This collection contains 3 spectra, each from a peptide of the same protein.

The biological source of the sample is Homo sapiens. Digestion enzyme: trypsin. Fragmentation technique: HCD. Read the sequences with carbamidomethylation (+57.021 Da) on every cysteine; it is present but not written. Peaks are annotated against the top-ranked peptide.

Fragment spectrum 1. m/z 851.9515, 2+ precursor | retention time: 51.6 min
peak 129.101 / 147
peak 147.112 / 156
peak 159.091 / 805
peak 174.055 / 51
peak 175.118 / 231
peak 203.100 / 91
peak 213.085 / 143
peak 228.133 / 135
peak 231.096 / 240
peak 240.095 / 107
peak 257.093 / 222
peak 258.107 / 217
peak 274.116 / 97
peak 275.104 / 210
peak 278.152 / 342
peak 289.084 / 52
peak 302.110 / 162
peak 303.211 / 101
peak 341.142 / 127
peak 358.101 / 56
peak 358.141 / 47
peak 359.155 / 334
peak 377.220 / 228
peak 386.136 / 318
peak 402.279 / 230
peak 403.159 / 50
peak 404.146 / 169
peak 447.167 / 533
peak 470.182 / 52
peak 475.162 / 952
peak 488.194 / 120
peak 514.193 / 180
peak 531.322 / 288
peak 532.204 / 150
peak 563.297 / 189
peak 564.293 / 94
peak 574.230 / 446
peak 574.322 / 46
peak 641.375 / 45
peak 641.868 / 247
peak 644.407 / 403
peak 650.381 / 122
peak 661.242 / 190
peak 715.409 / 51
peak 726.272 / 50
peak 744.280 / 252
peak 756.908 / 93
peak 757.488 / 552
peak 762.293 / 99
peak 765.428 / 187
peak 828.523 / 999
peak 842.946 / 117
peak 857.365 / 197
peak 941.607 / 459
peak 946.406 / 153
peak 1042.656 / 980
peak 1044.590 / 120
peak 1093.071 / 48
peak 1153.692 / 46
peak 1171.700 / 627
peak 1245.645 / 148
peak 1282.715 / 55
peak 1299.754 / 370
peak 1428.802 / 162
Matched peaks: 175.118 [y1 +R], 303.211 [y2 +K], 402.279 [y3 +V], 531.322 [y4 +E], 644.407 [y5 +L], 757.488 [y6 +L], 828.523 [y7 +A], 941.607 [y8 +L], 1042.656 [y9 +T], 1171.700 [y10 +E], 1299.754 [y11 +Q], 650.381 [y11 2+], 1428.802 [y12 +E], 765.428 [y13 2+ +T], 174.055 [b1 +(ac)-M], 275.104 [b2 +T], 404.146 [b3 +E], 532.204 [b4 +Q], 661.242 [b5 +E], 762.293 [b6 +T], 946.406 [b8 +LA], 1153.692 [y10-H2O], 1282.715 [y11-NH3], 641.375 [y11-H2O 2+], 641.868 [y11-NH3 2+], 756.908 [y13-NH3 2+], 257.093 [b2-H2O], 386.136 [b3-H2O], 514.193 [b4-H2O], 744.280 [b6-H2O], 857.365 [b7-H2O], 842.946 [parent-H2O 2+], 203.100 [internal TE-CO], 213.085 [internal TE-H2O], 231.096 [internal TE], 240.095 [internal EQ-H2O], 258.107 [internal EQ], 341.142 [internal TEQ-H2O], 359.155 [internal TEQ], 488.194 [internal TEQE]
Plausible peptides:
1. (ac)-MTEQETLALLEVKR	99%

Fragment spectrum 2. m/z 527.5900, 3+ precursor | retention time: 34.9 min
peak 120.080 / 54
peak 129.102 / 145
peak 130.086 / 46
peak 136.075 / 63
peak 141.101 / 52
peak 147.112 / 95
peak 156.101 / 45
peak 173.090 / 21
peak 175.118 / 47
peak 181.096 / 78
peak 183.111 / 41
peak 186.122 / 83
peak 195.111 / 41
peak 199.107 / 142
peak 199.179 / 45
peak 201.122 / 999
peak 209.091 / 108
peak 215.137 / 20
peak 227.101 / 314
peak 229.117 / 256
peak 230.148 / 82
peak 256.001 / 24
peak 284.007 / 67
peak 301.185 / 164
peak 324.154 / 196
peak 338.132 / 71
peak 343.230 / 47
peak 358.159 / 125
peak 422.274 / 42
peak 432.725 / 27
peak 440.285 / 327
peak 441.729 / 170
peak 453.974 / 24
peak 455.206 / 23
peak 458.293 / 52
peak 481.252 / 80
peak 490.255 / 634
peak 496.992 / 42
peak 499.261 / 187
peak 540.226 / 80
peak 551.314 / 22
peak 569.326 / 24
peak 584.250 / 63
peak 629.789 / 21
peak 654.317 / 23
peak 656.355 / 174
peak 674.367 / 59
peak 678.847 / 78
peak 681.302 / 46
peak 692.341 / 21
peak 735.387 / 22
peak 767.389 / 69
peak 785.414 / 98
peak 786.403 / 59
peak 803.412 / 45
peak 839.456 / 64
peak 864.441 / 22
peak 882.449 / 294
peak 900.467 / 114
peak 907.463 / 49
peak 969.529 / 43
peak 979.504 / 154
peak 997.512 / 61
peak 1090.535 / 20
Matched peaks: 147.112 [y1 +K], 458.293 [y4 +PLT], 674.367 [y6 +SE], 803.412 [y7 +E], 900.467 [y8 +P], 997.512 [y9 +P], 499.261 [y9 2+], 229.117 [b2 +DI], 358.159 [b3 +E], 455.206 [b4 +P], 584.250 [b5 +E], 681.302 [b6 +P], 129.102 [y1-H2O], 130.086 [y1-NH3], 230.148 [y2-H2O], 343.230 [y3-H2O], 440.285 [y4-H2O], 569.326 [y5-H2O], 656.355 [y6-H2O], 785.414 [y7-H2O], 882.449 [y8-H2O], 441.729 [y8-H2O 2+], 979.504 [y9-H2O], 490.255 [y9-H2O 2+], 201.122 [a2], 195.111 [internal PP], 199.107 [internal EP-CO], 209.091 [internal EP-H2O], 215.137 [internal LT], 227.101 [internal EP], 324.154 [internal PEP], 540.226 [internal PPESE]
Plausible peptides:
1. DIEPEPPESEPLTK	99%

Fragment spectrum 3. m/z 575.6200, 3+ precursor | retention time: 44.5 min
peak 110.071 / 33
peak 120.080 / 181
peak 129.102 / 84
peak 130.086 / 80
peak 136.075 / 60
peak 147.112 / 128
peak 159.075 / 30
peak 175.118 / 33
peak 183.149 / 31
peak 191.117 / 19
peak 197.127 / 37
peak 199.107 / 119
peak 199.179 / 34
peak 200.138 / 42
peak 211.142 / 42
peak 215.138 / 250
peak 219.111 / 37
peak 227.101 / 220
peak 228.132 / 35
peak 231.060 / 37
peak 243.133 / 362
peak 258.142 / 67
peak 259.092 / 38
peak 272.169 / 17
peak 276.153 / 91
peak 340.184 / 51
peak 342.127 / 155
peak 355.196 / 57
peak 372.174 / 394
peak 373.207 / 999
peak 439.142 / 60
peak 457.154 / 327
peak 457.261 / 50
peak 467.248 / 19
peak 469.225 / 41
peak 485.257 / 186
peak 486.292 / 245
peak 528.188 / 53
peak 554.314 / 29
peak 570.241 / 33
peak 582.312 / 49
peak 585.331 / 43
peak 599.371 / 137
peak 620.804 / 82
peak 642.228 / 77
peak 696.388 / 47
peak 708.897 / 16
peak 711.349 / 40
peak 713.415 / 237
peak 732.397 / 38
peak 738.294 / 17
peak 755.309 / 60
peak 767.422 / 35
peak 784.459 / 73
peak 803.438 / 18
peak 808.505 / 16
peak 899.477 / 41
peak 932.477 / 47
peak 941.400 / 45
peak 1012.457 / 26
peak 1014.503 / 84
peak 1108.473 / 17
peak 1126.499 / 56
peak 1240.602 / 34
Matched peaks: 147.112 [y1 +K], 276.153 [y2 +E], 373.207 [y3 +P], 486.292 [y4 +L], 599.371 [y5 +L], 713.415 [y6 +N], 784.459 [y7 +A], 899.477 [y8 +D], 1014.503 [y9 +D], 1240.602 [y11 +PE], 620.804 [y11 2+], 243.133 [b2 +LE], 372.174 [b3 +E], 485.257 [b4 +L], 582.312 [b5 +P], 711.349 [b6 +E], 941.400 [b8 +DD], 1012.457 [b9 +A], 1126.499 [b10 +N], 129.102 [y1-H2O], 130.086 [y1-NH3], 258.142 [y2-H2O], 355.196 [y3-H2O], 696.388 [y6-NH3], 767.422 [y7-NH3], 467.248 [b4-H2O], 1108.473 [b10-H2O], 215.138 [a2], 457.261 [a4], 554.314 [a5], 183.149 [internal LP-CO], 199.107 [internal PE-CO], 200.138 [internal NL-CO], 211.142 [internal LP], 227.101 [internal PE], 228.132 [internal NL], 231.060 [internal DD], 259.092 [internal EE], 340.184 [internal ELP], 342.127 [internal PED], 457.154 [internal PEDD], 469.225 [internal EELP], 528.188 [internal PEDDA]
Plausible peptides:
1. LEELPEDDANLLPEK	99%

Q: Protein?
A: Transmembrane protein 79 (TMEM79, Q9BSE2).

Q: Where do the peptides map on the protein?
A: MTEQETLALLEVKR (1-14), DIEPEPPESEPLTK (96-109), LEELPEDDANLLPEK (110-124).

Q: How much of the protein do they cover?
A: A total of 43 of 394 residues (11%).